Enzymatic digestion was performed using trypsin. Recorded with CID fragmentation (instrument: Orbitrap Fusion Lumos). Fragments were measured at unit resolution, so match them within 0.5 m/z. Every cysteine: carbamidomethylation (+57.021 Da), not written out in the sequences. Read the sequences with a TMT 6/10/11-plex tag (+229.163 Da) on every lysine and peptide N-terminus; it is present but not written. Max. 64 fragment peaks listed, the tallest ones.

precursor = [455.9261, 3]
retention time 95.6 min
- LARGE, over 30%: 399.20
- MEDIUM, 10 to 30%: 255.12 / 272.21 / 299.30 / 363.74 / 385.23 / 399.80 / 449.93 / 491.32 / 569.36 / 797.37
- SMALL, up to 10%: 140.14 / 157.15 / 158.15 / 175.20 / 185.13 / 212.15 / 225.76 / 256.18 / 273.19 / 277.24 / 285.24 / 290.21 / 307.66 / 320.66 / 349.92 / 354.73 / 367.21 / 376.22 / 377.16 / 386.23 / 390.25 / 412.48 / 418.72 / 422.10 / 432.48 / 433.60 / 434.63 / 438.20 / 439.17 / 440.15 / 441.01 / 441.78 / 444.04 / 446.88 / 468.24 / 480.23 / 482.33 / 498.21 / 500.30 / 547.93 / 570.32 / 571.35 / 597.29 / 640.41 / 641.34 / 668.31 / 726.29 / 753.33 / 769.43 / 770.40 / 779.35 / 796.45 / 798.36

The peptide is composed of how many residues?
A total of 10 residues.

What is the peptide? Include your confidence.
HTEEALALPR (99%)

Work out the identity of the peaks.
399.20,b5(2+)
363.74,b4(2+)
385.23,y3
491.32,b7(2+) or y9-H2O(2+)
569.36,y5
797.37,b5
272.21,y2
255.12,y2-NH3
299.30,b3(2+)
640.41,y6
390.25,b5-H2O(2+)
446.88,b6-H2O(2+)
769.43,y7
285.24,y5(2+)
597.29,b3
570.32,y5 iso1
726.29,b4
798.36,b5 iso1
386.23,y3 iso1
175.20,y1
482.33,b7-H2O(2+)
376.22,y7-H2O(2+)
770.40,y7 iso1
547.93,b8(2+)
641.34,y6 iso1

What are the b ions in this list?
b3, b4, b5 and b8.

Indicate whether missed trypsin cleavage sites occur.
No missed cleavages.

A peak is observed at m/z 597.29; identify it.
m/z: 597.29 | Ion: b3 | Description: the first 3 residues (HTE), charge 1+